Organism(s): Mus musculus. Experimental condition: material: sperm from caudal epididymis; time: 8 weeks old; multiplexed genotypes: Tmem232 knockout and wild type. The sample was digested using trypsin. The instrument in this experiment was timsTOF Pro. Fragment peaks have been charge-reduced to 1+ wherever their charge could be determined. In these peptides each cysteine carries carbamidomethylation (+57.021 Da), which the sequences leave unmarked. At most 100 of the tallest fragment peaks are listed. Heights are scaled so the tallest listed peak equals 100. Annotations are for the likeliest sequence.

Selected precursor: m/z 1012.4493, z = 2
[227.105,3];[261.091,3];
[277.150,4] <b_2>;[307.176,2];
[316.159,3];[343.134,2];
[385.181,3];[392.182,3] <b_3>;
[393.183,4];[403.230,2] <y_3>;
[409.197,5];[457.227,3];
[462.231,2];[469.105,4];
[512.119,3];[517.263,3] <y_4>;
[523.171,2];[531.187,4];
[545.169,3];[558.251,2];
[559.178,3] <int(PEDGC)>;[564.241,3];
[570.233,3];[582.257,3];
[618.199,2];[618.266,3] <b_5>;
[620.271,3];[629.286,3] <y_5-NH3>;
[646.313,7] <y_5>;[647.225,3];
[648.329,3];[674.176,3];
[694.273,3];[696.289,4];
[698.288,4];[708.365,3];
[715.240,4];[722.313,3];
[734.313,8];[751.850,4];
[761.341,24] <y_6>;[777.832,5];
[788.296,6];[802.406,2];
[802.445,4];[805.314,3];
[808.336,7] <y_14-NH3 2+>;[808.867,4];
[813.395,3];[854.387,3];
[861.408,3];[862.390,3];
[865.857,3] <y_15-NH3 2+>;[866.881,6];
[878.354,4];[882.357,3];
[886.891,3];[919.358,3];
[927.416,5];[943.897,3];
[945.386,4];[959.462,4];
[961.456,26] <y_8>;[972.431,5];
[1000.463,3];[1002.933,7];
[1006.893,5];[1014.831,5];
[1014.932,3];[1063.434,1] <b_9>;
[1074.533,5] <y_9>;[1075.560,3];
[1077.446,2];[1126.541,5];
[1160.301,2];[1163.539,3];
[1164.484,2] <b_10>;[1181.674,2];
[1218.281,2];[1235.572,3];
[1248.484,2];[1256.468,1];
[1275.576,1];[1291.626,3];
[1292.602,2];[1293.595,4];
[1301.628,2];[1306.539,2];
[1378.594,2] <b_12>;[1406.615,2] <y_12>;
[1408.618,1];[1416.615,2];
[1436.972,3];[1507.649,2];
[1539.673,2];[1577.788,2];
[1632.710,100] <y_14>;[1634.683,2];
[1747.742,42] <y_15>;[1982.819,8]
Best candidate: LYDPEDGCITVDENDIR, 99%
Chemical formula: C84H130N22O34S
Theoretical neutral mass: 2022.8841 Da
Precursor mass error: -0.0 ppm
Explained intensity: 48%
Protein: ATP-binding cassette sub-family B member 5 (Abcb5, B5X0E4)
Position in protein: 438-454